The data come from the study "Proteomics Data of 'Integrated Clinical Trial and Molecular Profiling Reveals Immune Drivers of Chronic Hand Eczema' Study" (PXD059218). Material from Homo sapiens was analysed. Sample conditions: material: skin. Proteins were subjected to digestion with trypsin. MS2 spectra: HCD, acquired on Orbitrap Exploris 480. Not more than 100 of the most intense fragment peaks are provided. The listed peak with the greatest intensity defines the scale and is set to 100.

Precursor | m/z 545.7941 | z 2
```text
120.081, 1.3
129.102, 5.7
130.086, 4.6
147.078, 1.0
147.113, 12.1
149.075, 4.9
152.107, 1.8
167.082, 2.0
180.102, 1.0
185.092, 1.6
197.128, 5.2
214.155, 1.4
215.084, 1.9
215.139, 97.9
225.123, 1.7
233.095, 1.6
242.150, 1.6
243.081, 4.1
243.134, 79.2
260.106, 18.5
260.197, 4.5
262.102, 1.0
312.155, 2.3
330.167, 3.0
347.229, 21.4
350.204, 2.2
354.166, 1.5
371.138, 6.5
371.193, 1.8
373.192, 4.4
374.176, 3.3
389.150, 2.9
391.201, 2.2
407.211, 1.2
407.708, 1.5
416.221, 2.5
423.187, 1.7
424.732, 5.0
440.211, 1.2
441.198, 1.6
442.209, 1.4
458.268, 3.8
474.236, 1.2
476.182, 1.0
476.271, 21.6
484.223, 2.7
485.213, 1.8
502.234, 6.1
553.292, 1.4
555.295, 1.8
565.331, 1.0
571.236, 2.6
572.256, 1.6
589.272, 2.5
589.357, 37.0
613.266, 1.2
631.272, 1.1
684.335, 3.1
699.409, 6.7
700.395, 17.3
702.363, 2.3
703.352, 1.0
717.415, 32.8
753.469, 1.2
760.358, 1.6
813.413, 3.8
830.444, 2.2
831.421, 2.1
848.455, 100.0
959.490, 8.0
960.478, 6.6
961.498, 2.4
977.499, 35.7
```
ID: LEMQIESLK - firm, 99%
PTMs: none
Formula: C47H83N11O16S
Precursor mass error: -0.3 ppm
Intensity explained: 88%
Protein match: Keratin, type I cytoskeletal 14 (KRT14, P02533)
Position in protein: 235-243
Precursor neutral mass: 1089.574 Da
Order taken from the database: none
Peak assignments:
848.455 → y7
215.139 → a2
243.134 → b2
589.357 → y5
977.499 → y8
717.415 → y6
476.271 → y4
347.229 → y3
260.106 → int MQ
700.395 → y6-NH3
147.113 → y1
959.490 → y8-H2O
699.409 → y6-H2O
960.478 → y8-NH3
371.138 → int EMQ-H2O
502.234 → b4
129.102 → y1-H2O
424.732 → y7++
130.086 → y1-NH3
260.197 → y2
373.192 → int MQI
374.176 → b3
330.167 → int IES
389.150 → int EMQ
484.223 → b4-H2O
416.221 → y7-NH3++
312.155 → int IES-H2O
830.444 → y7-H2O
350.204 → y6-H2O++
371.193 → int QIE
225.123 → b2-H2O
242.150 → int QI
214.155 → int QI-CO
474.236 → a4